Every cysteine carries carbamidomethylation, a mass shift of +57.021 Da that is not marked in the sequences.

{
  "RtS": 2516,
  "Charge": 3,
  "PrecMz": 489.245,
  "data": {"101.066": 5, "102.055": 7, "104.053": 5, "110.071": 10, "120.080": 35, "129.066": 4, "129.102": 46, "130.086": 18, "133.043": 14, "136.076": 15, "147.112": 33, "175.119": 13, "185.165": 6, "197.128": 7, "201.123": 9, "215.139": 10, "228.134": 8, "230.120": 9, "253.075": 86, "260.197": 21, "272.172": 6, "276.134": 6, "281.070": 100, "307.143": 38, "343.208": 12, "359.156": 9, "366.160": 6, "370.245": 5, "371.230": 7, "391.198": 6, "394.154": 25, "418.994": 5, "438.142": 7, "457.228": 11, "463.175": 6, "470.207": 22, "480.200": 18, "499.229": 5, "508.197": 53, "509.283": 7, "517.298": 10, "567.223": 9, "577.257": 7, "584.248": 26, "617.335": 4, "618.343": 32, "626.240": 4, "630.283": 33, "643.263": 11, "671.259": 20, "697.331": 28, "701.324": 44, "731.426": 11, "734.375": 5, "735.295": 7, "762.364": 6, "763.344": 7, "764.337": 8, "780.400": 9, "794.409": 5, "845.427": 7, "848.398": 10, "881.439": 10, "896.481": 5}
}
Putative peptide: TKECSEITEQLK [0.90]
Elemental formula: C60H104N16O24S
Intensity explained: 21%
Bonds covered: 5 of 11
Order not shown by the fragments: T1-E6, E9-Q10
Explained peaks: y1-H2O (129.102), y1 (147.112), y5 (618.343), y2 (260.197), y1-NH3 (130.086), immonium C(cam) (133.043), y6 (731.426), y4 (517.298), y3-NH3 (371.230), b6 (735.295), immonium E (102.055), y3-H2O (370.245)

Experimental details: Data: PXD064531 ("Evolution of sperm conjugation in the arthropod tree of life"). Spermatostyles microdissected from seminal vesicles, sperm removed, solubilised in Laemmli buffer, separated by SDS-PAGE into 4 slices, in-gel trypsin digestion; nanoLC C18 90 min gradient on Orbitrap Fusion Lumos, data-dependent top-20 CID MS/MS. The protease here was trypsin. For these measurements the instrument was Orbitrap Fusion Lumos.